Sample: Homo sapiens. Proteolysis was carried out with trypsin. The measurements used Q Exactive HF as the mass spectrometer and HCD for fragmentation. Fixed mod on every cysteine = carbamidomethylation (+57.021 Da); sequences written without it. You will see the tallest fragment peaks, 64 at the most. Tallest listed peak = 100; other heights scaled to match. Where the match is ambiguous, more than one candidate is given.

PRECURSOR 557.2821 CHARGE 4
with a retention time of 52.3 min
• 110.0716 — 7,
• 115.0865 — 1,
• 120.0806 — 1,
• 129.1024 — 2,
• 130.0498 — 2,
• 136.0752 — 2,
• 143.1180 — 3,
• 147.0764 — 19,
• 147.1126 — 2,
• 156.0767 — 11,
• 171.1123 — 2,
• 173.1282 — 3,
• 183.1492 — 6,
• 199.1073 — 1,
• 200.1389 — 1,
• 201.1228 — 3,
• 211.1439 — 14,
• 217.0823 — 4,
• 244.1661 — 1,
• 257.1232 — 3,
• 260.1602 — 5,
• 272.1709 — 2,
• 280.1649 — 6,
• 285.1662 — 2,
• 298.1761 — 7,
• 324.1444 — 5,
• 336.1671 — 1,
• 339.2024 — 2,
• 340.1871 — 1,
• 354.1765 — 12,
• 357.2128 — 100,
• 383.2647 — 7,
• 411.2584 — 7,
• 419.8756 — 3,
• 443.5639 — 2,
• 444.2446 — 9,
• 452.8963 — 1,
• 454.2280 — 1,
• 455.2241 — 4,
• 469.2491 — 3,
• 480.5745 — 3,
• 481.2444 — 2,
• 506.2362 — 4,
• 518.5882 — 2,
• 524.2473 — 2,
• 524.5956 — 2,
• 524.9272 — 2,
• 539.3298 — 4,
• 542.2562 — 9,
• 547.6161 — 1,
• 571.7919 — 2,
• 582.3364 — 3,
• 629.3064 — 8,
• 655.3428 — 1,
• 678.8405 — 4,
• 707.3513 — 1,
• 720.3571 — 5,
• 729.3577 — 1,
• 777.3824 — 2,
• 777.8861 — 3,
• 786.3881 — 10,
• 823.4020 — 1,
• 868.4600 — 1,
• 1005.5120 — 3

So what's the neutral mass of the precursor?
The neutral mass is 2225.099 Da, from (m/z − 1.00728) × 4.

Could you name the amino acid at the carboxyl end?
H, histidine.

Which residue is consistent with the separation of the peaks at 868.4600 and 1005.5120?
Delta = 137.0520; match: histidine (H) (residue mass 137.0589).

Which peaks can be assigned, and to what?
156.0767 (y1 +H), 257.1232 (y2 +T), 354.1765 (y3 +P), 455.2241 (y4 +T), 542.2562 (y5 +S), 655.3428 (y6 +I), 285.1662 (b2 +RQ), 469.2491 (b4 +PS), 582.3364 (b5 +I), 868.4600 (b8 +ASQ), 1005.5120 (b9 +H), 571.7919 (b10++ +H), 629.3064 (b11++ +D), 419.8756 (b11+++), 678.8405 (b12++ +V), 452.8963 (b12+++), 729.3577 (b13++ +T), 786.3881 (b14++ +N), 524.5956 (b14+++), 336.1671 (y3-H2O), 524.2473 (y5-H2O), 720.3571 (b13-H2O++), 777.3824 (b14-H2O++), 280.1649 (internal-PSI-H2O), 298.1761 (internal-PSI), 110.0716 (imm. H), 524.9272 (b14+++ iso1), 777.8861 (b14-H2O++ iso1)

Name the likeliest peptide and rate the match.
1. RQPSIASQHHDVTNISTPTH	99%

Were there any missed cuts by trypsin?
Count: 1. Location: after R1.

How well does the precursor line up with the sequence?
The calculated m/z comes out at 557.2807, for an error of +2.5 ppm.

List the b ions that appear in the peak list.
b2, b4, b5, b8, b9, b10, b11, b12, b13 and b14.

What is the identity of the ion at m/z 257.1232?
The ion observed at m/z 257.1232 is y2. It represents the last 2 residues (TH), charge 1+.